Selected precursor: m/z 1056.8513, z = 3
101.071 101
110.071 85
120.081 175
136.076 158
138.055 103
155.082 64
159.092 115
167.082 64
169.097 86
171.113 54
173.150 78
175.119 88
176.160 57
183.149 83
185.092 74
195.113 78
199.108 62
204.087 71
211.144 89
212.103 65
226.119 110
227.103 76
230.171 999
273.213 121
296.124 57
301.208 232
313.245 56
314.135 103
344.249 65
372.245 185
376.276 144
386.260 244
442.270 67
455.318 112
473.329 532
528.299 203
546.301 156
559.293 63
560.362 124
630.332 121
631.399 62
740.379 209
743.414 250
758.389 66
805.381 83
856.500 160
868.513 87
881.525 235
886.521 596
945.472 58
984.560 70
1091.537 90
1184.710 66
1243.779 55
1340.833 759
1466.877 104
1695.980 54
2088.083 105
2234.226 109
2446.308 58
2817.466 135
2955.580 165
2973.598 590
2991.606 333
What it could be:
#1 [+229.1629]-AASS[+79.9663]PDGFFWTQGS[+79.9663]PK[+229.1629]PGTASPK[+229.1629], 0.75
#2 [+229.1629]-AAS[+79.9663]SPDGFFWTQGS[+79.9663]PK[+229.1629]PGTASPK[+229.1629], 0.10
#3 [+229.1629]-AASSPDGFFWT[+79.9663]QGS[+79.9663]PK[+229.1629]PGTASPK[+229.1629], 0.05
The fragments leave the site open.
Taxon: Homo sapiens | Observed mass: 3167.532 Da
Fragment assignments, taking the likeliest candidate: 376.276 y1; 473.329 y2; 560.362 y3; 631.399 y4; 886.521 y7; 1243.779 y8; 1340.833 y9; 301.208 b1; 372.245 b2; 455.318 y2-H2O; 868.513 y7-H2O; 1466.877 y11-H3PO4; 1695.980 y13-H3PO4; 528.299 b4-H3PO4; 740.379 b6-H3PO4; 1091.537 b9-H3PO4; 273.213 a1; 344.249 a2; 101.071 immonium Q; 120.081 immonium F; 159.092 immonium W; 230.171 cleaved tag

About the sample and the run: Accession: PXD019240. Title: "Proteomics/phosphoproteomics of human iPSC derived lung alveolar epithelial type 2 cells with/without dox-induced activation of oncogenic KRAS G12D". The biological material was derived from Homo sapiens. Sample details: strain: iPSC line with NKX2-1 GFP and SFTPC tdTomato reporters; material: iPSC-derived alveolar epithelial type 2 cells; genotype: doxycycline-inducible KRAS G12D in AAVS1; extract: phosphopeptide enrichment; tmt mix: doxycycline vs vehicle. The enzyme used for digestion was trypsin. MS/MS acquired on Q Exactive HF-X. Multiply charged fragments may be listed at their singly charged m/z, since the data were charge-deconvoluted.